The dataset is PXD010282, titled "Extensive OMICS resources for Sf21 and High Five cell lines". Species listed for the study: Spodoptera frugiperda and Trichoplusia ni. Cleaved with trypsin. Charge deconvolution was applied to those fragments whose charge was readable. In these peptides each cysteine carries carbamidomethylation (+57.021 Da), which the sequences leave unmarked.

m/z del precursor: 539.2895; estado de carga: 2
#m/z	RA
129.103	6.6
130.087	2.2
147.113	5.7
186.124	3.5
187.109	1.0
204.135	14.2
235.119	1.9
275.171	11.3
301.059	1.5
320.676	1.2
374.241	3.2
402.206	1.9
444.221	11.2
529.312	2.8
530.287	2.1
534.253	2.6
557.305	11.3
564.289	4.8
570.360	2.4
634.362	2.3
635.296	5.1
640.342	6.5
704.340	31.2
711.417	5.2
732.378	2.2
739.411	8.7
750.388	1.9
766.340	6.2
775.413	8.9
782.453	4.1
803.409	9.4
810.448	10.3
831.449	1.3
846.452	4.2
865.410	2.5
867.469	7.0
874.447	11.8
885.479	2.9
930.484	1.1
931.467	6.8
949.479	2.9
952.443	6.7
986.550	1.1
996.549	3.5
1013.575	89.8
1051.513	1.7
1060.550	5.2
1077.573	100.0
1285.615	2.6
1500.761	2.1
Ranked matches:
1. RATDIM(ox)VAGK | 99%
Elemental formula: C44H80N14O15S; Calculated monoisotopic mass: 1076.5648 Da; Precursor error: -0.4 ppm; Explained intensity: 64%; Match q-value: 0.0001; Precursor neutral mass: 1076.564 Da
Fragment matches: 1077.57 precursor+; 704.34 b(6)+; 204.14 y(2)+; 874.45 b(8)+; 275.17 y(3)+; 557.31 b(5)+; 444.22 b(4)+; 810.45 b(8)-CH4SO+; 803.41 b(7)+; 775.41 a(7)+; 739.41 b(7)-CH4SO+; 867.47 b(9)-CH4SO+; 931.47 b(9)+; 129.10 y(1)-H2O+; 640.34 b(6)-CH4SO+; 147.11 y(1)+; 846.45 a(8)+; 186.12 y(2)-H2O+; 374.24 y(4)+; 529.31 a(5)+; 570.36 y(6)-CH4SO+; 634.36 y(6)+; 130.09 y(1)-NH3+; 530.29 precursor-H2O++; 402.21 b(7)++; 187.11 y(2)-NH3+